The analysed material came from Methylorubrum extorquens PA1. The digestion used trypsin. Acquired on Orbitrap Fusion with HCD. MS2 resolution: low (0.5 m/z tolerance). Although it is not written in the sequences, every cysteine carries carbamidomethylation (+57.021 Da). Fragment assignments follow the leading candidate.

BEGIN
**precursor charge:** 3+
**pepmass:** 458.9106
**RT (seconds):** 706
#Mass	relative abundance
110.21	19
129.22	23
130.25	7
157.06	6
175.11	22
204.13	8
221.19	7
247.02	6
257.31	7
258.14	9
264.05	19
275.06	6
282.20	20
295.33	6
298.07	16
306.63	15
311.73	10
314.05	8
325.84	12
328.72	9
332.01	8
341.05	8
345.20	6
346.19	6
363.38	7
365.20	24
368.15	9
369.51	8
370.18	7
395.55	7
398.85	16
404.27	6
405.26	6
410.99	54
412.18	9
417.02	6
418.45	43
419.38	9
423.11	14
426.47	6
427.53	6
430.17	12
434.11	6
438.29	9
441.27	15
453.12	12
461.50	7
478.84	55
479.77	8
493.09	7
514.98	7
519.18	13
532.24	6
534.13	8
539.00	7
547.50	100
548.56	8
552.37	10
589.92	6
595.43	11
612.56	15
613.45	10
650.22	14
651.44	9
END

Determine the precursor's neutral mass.
That works out to 1373.710 Da: (m/z − 1.00728) × 3.

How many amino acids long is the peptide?
Residues: 12.

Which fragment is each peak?
175.11: y1
612.56: y5
363.38: y6²⁺
398.85: y7²⁺
478.84: y8²⁺
547.50: y9²⁺
410.99: y10³⁺
282.20: b3
650.22: b6
325.84: b6²⁺
595.43: y5-NH3
264.05: b3-H2O
453.12: parent-H2O³⁺
110.21: immonium H

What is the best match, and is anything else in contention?
SGHHCALPALRR
Assignment confidence: confident

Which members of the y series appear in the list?
y1, y5, y6, y7, y8, y9 and y10.

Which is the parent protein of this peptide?
cysteine desulfurase (KEC54_06695, A0AAX3WM19), residues 630 to 641 (shared; other genes: 1).